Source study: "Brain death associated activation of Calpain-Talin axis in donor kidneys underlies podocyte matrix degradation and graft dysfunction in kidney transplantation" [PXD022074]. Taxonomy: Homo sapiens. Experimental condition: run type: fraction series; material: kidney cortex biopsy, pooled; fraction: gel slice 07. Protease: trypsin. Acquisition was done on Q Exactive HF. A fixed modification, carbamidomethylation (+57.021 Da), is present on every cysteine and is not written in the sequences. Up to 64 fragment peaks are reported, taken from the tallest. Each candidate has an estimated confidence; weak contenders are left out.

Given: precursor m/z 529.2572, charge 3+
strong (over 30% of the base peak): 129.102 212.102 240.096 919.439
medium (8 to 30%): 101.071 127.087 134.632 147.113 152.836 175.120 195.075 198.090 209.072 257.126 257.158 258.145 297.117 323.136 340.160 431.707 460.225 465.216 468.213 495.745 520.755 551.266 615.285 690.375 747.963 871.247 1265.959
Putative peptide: (+26.02)-QGQQQAGGDGKTEQK, probability 0.90
Share of listed intensity explained: 69%
Backbone bonds with an ion: 7 of 14
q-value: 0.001
Organism: Homo sapiens
Measured neutral mass: 1584.750 Da
Peaks accounted for:
m/z 101.071: immonium Q
m/z 127.087: a1
m/z 129.102: y1-H2O
m/z 147.113: y1
m/z 195.075: b2-NH3
m/z 212.102: b2
m/z 257.158: y2-H2O
m/z 258.145: y2-NH3
m/z 323.136: b3-NH3
m/z 340.160: b3
m/z 460.225: y9++
m/z 468.213: b4
m/z 495.745: y10++
m/z 551.266: y11-NH3++
m/z 615.285: y12-NH3++
m/z 690.375: y6
m/z 919.439: y9